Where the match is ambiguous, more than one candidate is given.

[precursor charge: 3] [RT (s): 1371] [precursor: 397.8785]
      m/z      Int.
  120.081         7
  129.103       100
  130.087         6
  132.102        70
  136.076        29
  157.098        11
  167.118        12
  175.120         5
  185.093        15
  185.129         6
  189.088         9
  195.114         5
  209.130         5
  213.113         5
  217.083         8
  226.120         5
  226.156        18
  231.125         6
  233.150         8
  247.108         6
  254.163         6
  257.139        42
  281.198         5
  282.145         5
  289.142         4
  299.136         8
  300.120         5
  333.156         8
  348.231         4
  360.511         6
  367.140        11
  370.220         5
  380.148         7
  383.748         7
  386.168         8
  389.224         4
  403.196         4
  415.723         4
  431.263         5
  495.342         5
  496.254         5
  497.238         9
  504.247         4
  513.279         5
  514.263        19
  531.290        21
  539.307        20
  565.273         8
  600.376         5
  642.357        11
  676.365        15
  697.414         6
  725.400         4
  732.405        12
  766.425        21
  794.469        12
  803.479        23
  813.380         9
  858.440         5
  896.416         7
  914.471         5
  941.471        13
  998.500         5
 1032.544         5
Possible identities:
1. KPSNSKSETTL, probability 0.99
Calculated mass: 1190.6143 Da
Matched intensity: 26%
Bond coverage: 7 of 10
Order not fixed by the main ion series: K1-P2, N4-S5, S7-E8
Marked peaks: [(132.102, "y1 +L"), (233.150, "y2 +T"), (226.156, "b2 +KP"), (157.098, "b3(2+) +S"), (514.263, "b5 +NS"), (642.357, "b6 +K"), (858.440, "b8 +SE"), (209.130, "b2-NH3"), (496.254, "b5-H2O"), (497.238, "b5-NH3"), (941.471, "b9-H2O"), (299.136, "PSN internal"), (386.168, "PSNS internal")]

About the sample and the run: The material is from Homo sapiens. The sample: material: lung tumor tissue; clinical group: non-small cell lung carcinoma; extract: MHC class I immunoprecipitation (W6/32), eluted peptides. Measurement was carried out with no protease digestion. The mass spectrometer was orbitrap.